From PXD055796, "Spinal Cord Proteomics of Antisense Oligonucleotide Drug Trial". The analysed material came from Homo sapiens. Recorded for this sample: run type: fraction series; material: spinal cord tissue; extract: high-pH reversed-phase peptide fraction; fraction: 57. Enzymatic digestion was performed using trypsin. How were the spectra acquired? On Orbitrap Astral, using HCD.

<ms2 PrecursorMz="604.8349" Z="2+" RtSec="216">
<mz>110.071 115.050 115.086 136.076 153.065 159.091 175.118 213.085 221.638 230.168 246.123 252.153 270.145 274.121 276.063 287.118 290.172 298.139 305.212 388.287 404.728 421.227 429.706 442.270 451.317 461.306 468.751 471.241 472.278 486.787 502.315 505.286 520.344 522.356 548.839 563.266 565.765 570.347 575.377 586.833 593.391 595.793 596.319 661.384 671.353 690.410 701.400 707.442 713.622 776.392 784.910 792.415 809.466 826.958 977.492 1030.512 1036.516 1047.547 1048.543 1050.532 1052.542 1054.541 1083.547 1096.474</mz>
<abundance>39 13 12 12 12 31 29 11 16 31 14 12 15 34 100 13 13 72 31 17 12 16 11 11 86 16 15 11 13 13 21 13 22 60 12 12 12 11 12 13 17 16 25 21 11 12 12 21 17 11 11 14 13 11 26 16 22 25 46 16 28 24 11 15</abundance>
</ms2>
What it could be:
1. DC(cam)LINAAK(tmtpro): 99%
Modified residues: carbamidomethylation on C2 and a TMTpro tag on K8 | Chemical formula: C45[13C]7H90N12[15N]2O16S | Precursor error: -0.2 ppm | Share of listed intensity explained: 27% | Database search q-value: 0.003 | Protein match: T-complex protein 1 subunit alpha (TCP1, P17987) | Species: Homo sapiens | Order not shown by the fragments: D1-C2
Fragment matches:
y1	451.317
y2	522.356
y3	593.391
y4	707.442
b2	276.063
y3-H2O	575.377
y4-NH3	690.410
precursor-NH3++	596.319
cleaved tag	305.212